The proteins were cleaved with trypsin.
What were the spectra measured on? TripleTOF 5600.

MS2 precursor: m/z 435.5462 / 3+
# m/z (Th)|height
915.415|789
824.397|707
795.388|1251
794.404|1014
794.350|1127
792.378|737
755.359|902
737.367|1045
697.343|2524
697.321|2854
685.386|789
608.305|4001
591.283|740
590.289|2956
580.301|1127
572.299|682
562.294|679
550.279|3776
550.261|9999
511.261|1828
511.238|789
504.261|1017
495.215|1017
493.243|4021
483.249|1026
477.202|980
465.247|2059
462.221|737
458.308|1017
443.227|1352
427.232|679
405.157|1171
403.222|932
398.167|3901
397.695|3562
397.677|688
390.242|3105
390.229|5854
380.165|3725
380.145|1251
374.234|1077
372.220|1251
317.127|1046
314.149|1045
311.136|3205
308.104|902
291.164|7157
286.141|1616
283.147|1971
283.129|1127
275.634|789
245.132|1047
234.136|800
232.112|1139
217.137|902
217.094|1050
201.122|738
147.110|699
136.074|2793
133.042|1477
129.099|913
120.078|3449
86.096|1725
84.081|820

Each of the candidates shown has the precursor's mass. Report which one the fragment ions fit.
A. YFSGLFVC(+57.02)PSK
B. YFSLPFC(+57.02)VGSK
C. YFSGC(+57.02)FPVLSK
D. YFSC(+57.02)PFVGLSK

Answer: B

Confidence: near certain, 99%
Peak annotations: immonium K-NH3 84.081, immonium L/I 86.096, immonium F 120.078, immonium C(cam) 133.042, immonium Y 136.074, y1+ 147.110, internal SL 201.122, y5++ 275.634, a2+ 283.147, y3+ 291.164, internal FC(+57.02) 308.104, b2+ 311.136, internal C(+57.02)VG 317.127, y4-H2O+ 372.220, b3-H2O+ 380.165, y4+ 390.229, y7++ 397.695, b3+ 398.167, internal PFC(+57.02) 405.157, b4-H2O+ 493.243, b4+ 511.261, y5+ 550.261, b5-H2O+ 590.289, b5+ 608.305, y6+ 697.343, b6-H2O+ 737.367, b6+ 755.359, b7+ 915.415